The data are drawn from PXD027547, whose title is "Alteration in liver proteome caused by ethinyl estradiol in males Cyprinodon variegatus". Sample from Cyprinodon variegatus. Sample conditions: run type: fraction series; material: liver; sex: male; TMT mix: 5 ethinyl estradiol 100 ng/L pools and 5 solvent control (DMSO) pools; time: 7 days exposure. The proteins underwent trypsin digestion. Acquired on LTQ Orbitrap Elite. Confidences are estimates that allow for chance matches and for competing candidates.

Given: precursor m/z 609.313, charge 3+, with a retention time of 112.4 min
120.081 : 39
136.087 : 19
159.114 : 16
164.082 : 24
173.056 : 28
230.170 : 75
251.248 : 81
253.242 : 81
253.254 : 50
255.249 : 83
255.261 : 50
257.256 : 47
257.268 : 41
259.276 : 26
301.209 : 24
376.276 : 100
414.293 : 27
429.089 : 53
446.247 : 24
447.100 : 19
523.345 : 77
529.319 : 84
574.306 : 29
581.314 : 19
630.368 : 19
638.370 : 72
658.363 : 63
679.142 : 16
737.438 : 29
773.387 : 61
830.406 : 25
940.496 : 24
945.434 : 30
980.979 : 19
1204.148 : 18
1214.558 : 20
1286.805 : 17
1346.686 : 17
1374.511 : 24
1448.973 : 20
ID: (tmt)-ALDEDGDGSVDFK(tmt)
Confidence: 99%
Other contenders: none
Molecular formula: C73[13C]8H126N16[15N]2O29
Monoisotopic mass: 1824.9147 Da
Bonds covered: 11 of 12
Precursor neutral mass: 1824.917 Da
Stretches of unproven order: G8-S9
What each peak is: 376.276 [y1], 523.345 [y2], 638.370 [y3], 737.438 [y4], 301.209 [b1], 414.293 [b2], 529.319 [b3], 658.363 [b4], 773.387 [b5], 830.406 [b6], 945.434 [b7], 630.368 [a4], 120.081 [Imm-F], 230.170 [tag ion]